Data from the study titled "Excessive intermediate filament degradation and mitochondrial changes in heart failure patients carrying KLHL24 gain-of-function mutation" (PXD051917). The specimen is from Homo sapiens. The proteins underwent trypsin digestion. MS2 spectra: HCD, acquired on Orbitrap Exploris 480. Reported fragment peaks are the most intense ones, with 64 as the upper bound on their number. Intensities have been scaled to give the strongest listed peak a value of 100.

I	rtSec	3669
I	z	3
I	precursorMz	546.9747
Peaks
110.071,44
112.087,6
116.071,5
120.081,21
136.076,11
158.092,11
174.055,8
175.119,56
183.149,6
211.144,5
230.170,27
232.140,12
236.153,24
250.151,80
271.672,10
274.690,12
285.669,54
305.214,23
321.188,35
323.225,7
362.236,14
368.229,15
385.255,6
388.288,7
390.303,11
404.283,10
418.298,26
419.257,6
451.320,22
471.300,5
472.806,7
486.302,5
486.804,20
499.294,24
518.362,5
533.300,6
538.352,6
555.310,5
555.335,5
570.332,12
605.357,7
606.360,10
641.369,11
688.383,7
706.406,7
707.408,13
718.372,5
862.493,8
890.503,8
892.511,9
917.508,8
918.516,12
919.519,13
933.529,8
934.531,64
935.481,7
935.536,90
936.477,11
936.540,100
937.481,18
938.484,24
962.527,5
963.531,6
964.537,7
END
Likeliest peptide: (+304.21)-GHAAFTSDPK(+304.21), probability 0.98
Chemical formula: C61[13C]14H117N15[15N]4O21
Mass error: +0.0 ppm
Bonds covered: 6 of 9
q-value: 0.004
Protein match: Glutathione reductase, mitochondrial (GSR, P00390)
Residues: 172-181
Organism: Homo sapiens
Order not fixed by the main ion series: F5-D8
Fragment ions: b2^2 (250.151) | b3^2 (285.669) | imm H (110.071) | b4^2 (321.188) | b2 (499.294) | tag ion (305.214) | y1 (451.320) | imm F (120.081) | b1 (362.236) | y2^2 (274.690) | b3 (570.332) | b4 (641.369) | a2 (471.300)